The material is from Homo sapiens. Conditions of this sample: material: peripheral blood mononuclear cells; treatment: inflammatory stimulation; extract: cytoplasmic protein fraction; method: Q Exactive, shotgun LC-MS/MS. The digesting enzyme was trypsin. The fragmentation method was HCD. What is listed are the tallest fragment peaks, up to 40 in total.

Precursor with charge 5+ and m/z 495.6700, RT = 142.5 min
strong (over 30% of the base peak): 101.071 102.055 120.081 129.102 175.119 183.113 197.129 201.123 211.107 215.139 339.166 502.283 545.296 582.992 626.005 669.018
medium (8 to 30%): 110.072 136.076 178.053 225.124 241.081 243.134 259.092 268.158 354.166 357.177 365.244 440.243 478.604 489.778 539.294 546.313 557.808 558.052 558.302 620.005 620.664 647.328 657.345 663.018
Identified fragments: [(175.119, "y1"), (268.158, "y4 2+"), (440.243, "y7 2+"), (489.778, "y8 2+"), (478.604, "y12 3+"), (502.283, "y13 3+"), (545.296, "y14 3+"), (582.992, "y15 3+"), (626.005, "y16 3+"), (669.018, "y17 3+"), (357.177, "b3"), (211.107, "b2-H2O"), (339.166, "b3-H2O"), (102.055, "a1"), (201.123, "a2"), (215.139, "internal LE-CO"), (225.124, "internal LE-H2O"), (241.081, "internal EE-H2O"), (243.134, "internal LE"), (259.092, "internal EE"), (101.071, "Imm-Q"), (120.081, "Imm-F")]
Ranking:
1) EVQLEELEAARDLVSKEGFRR: 90%
Modified residues: none
Molecular formula: C106H176N32O36
Precursor error: +8.5 ppm
Intensity explained: 64%
Backbone bonds with an ion: 11 of 20
Taxon: Homo sapiens
Neutral mass: 2473.314 Da
Order not shown by the fragments: E1-Q3, A10-L13, S15-E17, G18-R20